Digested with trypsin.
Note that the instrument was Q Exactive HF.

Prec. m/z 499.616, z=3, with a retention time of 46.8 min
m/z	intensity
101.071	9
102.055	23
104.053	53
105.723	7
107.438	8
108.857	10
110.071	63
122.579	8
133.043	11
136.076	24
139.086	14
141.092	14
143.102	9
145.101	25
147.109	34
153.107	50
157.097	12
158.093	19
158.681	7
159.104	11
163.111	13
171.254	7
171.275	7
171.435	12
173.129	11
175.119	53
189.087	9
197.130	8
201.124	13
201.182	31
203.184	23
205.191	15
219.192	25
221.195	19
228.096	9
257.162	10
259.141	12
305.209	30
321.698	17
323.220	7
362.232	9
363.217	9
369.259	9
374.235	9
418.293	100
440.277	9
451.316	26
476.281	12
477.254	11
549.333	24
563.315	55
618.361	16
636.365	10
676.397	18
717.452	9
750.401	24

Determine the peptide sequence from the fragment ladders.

Precursor record: m/z 499.616 | charge 3+ | neutral mass 1495.826 Da.

y ions read from the C-terminal end; the starting point is water plus a proton (19.018):
y1 175.119: +156.101 = R
y(n) 476.281: +301.162 = residues left unassigned
y(n) 563.315: +87.034 = S
y(n) 676.397: +113.082 = L/I
Remainder from the last y ion to MH+: 820.44 = residues left unassigned

The b ladder begins at 1.007 (a proton) and is read from the N-terminus:
b1 418.293: +417.286 = L/I with the terminal +304.21
b2 549.333: +131.040 = M
b3 636.365: +87.032 = S
b4 750.401: +114.036 = N

b 750.401 plus y 676.397 differs from the neutral mass plus two protons by 71.04 = A

Together the steps give [iTRAQ8plex]-LMSNALS[301.162]R, with each open stretch written as its mass. I and L are not distinguished.

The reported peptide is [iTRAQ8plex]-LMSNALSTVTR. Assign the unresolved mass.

- TVT: calculated 301.164, observed 301.162
Whole peptide: calculated 1495.834 Da, measured 1495.826.

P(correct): 99%
Assignments:
104.05: Imm-M
158.09: y1-NH3
175.12: y1
259.14: y2-NH3
305.21: intact tag
418.29: b1
476.28: y4
549.33: b2
563.32: y5
618.36: b3-H2O
636.37: b3
676.40: y6
750.40: b4